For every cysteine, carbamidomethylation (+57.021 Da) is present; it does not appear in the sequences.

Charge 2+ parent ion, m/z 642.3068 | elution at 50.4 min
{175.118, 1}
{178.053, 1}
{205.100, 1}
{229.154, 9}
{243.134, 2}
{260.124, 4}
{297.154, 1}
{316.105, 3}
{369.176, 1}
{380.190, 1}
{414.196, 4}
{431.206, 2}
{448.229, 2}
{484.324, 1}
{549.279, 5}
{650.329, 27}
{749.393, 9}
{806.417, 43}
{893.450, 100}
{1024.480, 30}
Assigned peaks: y(1) at 175.12, b(3) at 260.12, y(3)-NH3 at 431.21, y(3) at 448.23, y(4) at 549.28, y(5) at 650.33, y(6) at 749.39, y(7) at 806.42, y(8) at 893.45, y(9) at 1024.48
Best match: SATMSGVTTCLR (99%)
Modified residues: only the fixed ones | Chemical formula: C50H90N16O19S2 | Calculated mass: 1282.6010 Da | Share of listed intensity explained: 90% | Bonds covered: 8 of 11 | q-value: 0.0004 | Precursor neutral mass: 1282.599 Da | Cleavage: one end was not made by the enzyme | Order taken from the database: S1-T3, C10-L11

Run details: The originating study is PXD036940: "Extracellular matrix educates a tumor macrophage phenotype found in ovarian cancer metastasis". The sample was sourced from Homo sapiens. Sample details: clinical group: ovarian cancer metastasis; extract: ECM enrichment, urea solubilization, trypsin digest. The protease here was trypsin. Recorded on Q Exactive.